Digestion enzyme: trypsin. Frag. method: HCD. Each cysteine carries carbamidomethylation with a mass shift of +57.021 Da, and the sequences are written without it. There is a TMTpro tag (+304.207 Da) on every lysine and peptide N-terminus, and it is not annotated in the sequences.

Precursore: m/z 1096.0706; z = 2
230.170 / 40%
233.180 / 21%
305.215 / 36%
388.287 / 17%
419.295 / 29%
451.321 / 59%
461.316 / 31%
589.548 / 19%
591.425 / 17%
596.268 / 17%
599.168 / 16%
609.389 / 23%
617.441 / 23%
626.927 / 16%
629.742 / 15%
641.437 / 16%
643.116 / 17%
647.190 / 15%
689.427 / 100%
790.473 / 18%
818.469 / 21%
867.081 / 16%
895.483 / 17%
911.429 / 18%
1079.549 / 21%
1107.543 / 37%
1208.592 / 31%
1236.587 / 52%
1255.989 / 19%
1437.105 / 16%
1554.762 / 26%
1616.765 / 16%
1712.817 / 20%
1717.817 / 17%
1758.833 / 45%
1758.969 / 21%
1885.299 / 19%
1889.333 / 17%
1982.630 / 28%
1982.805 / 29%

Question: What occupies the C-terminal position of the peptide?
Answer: Lysine [K].

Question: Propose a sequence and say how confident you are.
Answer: RLDECEEAFQGTK
Match probability: 99%

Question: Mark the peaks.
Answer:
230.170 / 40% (?)
233.180 / 21% (?)
305.215 / 36% (intact tag)
388.287 / 17% (?)
419.295 / 29% (?)
451.321 / 59% (y1)
461.316 / 31% (b1)
589.548 / 19% (?)
591.425 / 17% (?)
596.268 / 17% (?)
599.168 / 16% (?)
609.389 / 23% (y3)
617.441 / 23% (?)
626.927 / 16% (?)
629.742 / 15% (?)
641.437 / 16% (?)
643.116 / 17% (?)
647.190 / 15% (?)
689.427 / 100% (b3)
790.473 / 18% (a4)
818.469 / 21% (b4)
867.081 / 16% (?)
895.483 / 17% (?)
911.429 / 18% (?)
1079.549 / 21% (a6)
1107.543 / 37% (b6)
1208.592 / 31% (a7)
1236.587 / 52% (b7)
1255.989 / 19% (?)
1437.105 / 16% (?)
1554.762 / 26% (?)
1616.765 / 16% (?)
1712.817 / 20% (y12-H2O)
1717.817 / 17% (?)
1758.833 / 45% (?)
1758.969 / 21% (?)
1885.299 / 19% (?)
1889.333 / 17% (?)
1982.630 / 28% (?)
1982.805 / 29% (?)

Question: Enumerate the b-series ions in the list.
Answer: b1, b3, b4, b6 and b7.

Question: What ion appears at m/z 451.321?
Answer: You are looking at y1 at m/z 451.321, which corresponds to the last residue (K), charge 1+.

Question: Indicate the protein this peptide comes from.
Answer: Proteasome activator complex subunit 3 (PSME3, P61289), residues 88 to 100.

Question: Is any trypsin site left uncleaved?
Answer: 1 skipped, after R1.